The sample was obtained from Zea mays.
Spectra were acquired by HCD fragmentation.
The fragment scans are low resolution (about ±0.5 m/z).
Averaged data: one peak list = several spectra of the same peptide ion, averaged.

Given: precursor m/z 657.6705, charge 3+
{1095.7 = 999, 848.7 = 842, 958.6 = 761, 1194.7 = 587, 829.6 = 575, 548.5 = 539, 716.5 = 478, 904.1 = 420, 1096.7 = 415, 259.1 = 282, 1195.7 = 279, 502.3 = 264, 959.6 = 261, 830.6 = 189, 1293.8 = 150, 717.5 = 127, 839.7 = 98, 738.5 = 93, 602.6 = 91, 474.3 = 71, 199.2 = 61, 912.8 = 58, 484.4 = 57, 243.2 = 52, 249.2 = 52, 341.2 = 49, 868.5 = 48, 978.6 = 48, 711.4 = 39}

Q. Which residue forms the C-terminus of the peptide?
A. Arginine (R)

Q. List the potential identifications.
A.
  FQSEWVVHELLAEVER | 99%

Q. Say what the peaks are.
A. 259.1: b2-NH3, 474.3: b4-H2O, 548.5: y9^2+, 711.4: b12-H2O^2+, 716.5: y6, 717.5: y6 isotope, 829.6: y7, 830.6: y7 isotope, 839.7: y14-H2O^2+, 848.7: y14^2+, 912.8: y15^2+, 958.6: y8, 959.6: y8 isotope, 1095.7: y9, 1096.7: y9 isotope, 1194.7: y10, 1195.7: y10 isotope, 1293.8: y11